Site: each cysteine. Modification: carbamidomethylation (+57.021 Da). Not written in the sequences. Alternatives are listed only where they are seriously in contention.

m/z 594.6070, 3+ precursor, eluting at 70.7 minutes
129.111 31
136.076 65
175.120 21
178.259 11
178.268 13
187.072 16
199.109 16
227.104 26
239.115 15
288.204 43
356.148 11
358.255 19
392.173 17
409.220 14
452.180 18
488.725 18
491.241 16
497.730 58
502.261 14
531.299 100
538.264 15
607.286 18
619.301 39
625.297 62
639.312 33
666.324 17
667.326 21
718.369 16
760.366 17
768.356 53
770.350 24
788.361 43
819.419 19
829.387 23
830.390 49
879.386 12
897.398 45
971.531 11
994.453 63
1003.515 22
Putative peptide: HTISGEYPEETESFR
Est. probability: 99%
Molecular formula: C77H112N20O29 | Precursor error: +4.9 ppm | Matched intensity: 56% | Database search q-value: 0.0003 | Taxon: Rhizobium etli | Order taken from the database: H1-T2, I3-E6, S13-F14
Labelled peaks: y1 175.120; y3 409.220; y4 538.264; y5 639.312; y6 768.356; y7 897.398; y8 994.453; y8^2 497.730; b2 239.115; b6 625.297; b7 788.361; y7-H2O 879.386; y8-H2O^2 488.725; b6-H2O 607.286; b7-H2O 770.350; a7 760.366; int(GE) 187.072; int(PE-CO) 199.109; int(PE) 227.104; int(PEE) 356.148; immonium Y 136.076

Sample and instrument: Sampled organism(s): Rhizobium etli CFN 42. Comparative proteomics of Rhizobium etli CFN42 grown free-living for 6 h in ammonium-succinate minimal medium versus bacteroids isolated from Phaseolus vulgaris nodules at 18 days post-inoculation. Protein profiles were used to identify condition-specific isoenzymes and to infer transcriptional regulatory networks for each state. Conditions of this sample: strain: CFN42; material: bacteroids from root nodules; setting: symbiosis with Phaseolus vulgaris; time: 18 days post-inoculation. Digestion: trypsin. Acquired on LTQ with HCD.